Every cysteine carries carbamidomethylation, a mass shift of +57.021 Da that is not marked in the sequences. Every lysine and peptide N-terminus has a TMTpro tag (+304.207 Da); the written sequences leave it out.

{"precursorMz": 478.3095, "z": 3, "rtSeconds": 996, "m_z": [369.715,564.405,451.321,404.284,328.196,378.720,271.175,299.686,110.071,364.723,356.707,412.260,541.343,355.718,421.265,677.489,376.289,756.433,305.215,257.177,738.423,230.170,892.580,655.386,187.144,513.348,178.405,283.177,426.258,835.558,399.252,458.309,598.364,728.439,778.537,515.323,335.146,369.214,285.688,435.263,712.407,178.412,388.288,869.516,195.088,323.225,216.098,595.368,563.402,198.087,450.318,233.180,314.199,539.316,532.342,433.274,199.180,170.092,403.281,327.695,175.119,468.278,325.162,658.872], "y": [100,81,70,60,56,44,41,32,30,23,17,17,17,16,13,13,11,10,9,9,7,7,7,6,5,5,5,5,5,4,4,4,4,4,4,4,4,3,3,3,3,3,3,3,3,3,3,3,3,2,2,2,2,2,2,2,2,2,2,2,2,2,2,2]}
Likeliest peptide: VHGGTILK
Match probability: 0.99
Elemental formula: C53[13C]14H115N13[15N]4O16 | Cleavages seen: 7 of 7 | Protein: Cytosolic acyl coenzyme A thioester hydrolase (ACOT7, O00154) | Taxon: Homo sapiens | Neutral mass: 1431.907 Da | Cleavage: one end was not made by the enzyme | Residues the ladder does not order: none
Fragment assignments: imm. H = 110.07 | internal HG = 195.09 | internal GGT-H2O = 198.09 | internal GGT = 216.10 | b2 2+ = 271.18 | b3 2+ = 299.69 | tag ion = 305.22 | b4 2+ = 328.20 | b5-H2O 2+ = 369.72 | a1 = 376.29 | b5 2+ = 378.72 | b1 = 404.28 | b6-H2O 2+ = 426.26 | b6 2+ = 435.26 | y1 = 451.32 | a2 = 513.35 | y7 2+ = 515.32 | b2 = 541.34 | y2 = 564.41 | b3 = 598.36 | b4 = 655.39 | y3 = 677.49 | a5 = 728.44 | b5-H2O = 738.42 | b5 = 756.43 | y4 = 778.54 | y5 = 835.56 | b6 = 869.52 | y6 = 892.58

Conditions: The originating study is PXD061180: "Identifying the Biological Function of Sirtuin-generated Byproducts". Species: Homo sapiens. Sample details: strain: HCT116; material: cell lysate; extract: soluble fraction after 48-58 °C heat gradient; multiplexed treatments: water control, O-acetyl-ADP-ribose, ADP-ribose, nicotinamide, NAD, AMP (1 mM each). The digesting enzyme was trypsin. Fragment spectra were generated by HCD and measured on Orbitrap Fusion Lumos.